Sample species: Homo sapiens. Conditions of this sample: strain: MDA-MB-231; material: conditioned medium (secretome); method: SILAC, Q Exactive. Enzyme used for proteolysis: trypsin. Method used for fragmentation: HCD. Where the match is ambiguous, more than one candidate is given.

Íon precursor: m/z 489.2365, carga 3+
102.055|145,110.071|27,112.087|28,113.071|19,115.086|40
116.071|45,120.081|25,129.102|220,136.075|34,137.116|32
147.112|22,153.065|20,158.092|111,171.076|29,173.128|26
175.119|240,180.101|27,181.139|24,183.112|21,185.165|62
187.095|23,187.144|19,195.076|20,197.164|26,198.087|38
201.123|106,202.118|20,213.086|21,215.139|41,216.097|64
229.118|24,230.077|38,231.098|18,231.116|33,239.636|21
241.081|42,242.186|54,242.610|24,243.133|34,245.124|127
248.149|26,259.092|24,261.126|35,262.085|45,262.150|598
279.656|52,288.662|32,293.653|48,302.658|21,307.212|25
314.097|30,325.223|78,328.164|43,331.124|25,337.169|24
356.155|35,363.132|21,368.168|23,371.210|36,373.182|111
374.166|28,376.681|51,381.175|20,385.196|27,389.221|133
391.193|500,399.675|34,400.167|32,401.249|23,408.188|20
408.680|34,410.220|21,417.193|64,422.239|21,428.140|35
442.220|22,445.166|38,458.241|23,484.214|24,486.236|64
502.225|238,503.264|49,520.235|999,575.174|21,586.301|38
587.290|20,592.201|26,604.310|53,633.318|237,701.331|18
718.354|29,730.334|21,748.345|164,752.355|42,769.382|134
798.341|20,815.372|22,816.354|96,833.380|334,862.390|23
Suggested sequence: KLM[+15.9949]NTNDLEESR
ID confidence: 0.99
Mods: oxidation on M3; Calculated monoisotopic mass: 1464.6879 Da; Bond coverage: 10 of 11; From protein: Legumain (LGMN, Q99538); Measured neutral mass: 1464.688 Da; Order not fixed by the main ion series: K1-L2
Assignments: y1 175.119, y2 262.150, y3 391.193, y4 520.235, y5 633.318, y6 748.345, y7 862.390, b2 242.186, b3 389.221, b4 503.264, b5 604.310, b5^2 302.658, b6 718.354, b7 833.380, b7^2 417.193, y1-NH3 158.092, y2-NH3 245.124, y3-H2O 373.182, y3-NH3 374.166, y3-H2O^2 187.095, y4-H2O 502.225, y6-H2O 730.334, b3-CH4SO 325.223, b3-H2O 371.210, b4-NH3 486.236, b4-H2O^2 243.133, b5-H2O 586.301, b5-NH3 587.290, b5-H2O^2 293.653, b6-NH3 701.331, b7-CH4SO 769.382, b7-H2O 815.372, b7-NH3 816.354, b7-H2O^2 408.188, b7-NH3^2 408.680, int NT-H2O 198.087, int DL-CO 201.123, int NT 216.097, int DL 229.118, int ND 230.077, int EE-CO 231.098, int EE-H2O 241.081, int EE 259.092, int LM[+15.9949] 261.126, int M[+15.9949]N 262.085, int TND 331.124, int M[+15.9949]NT 363.132, int NTND 445.166, imm(E) 102.055, imm(R-NH3) 112.087